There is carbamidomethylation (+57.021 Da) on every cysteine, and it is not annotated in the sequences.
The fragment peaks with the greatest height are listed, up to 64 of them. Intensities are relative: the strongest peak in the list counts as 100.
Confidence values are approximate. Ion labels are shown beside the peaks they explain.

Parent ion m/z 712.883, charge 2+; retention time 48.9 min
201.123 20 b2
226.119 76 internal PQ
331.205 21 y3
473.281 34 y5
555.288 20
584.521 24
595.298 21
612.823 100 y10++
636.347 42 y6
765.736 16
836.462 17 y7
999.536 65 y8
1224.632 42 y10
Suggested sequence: TVPQYK[+72.0211]YAAGVR
Probability: 75%
Observed mass: 1423.751 Da

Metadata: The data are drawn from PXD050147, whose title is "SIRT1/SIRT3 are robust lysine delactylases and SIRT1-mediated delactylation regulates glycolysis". The sample comes from Homo sapiens. The peptides result from digestion with trypsin. The fragmentation method was HCD, and the measurements were made on Q Exactive HF.